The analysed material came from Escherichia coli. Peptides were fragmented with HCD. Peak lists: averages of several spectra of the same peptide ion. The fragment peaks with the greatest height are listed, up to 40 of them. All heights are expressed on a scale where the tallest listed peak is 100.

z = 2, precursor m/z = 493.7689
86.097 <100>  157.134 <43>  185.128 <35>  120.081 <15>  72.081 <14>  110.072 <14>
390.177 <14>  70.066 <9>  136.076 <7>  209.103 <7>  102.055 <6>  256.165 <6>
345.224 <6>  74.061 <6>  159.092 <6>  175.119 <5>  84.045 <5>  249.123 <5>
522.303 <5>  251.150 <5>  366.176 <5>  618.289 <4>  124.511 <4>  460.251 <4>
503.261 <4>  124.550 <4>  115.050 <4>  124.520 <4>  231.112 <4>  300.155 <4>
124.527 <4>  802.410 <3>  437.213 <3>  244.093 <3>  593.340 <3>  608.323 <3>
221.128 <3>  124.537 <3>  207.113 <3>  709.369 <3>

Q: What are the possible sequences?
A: LAALDLHAY
Estimated confidence: 99%

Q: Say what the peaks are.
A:
86.097 → imm L/I
110.072 → imm H
136.076 → imm Y
157.134 → a2
185.128 → b2
209.103 → internal HA
251.150 → internal LH
256.165 → b3
300.155 → internal ALD
366.176 → internal DLH
390.177 → y3
437.213 → internal DLHA
503.261 → y4
618.289 → y5
802.410 → y7

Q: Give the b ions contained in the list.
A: b2 and b3.

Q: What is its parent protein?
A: Uncharacterized protein YecA (yecA, P0AD05), residues 173 to 181.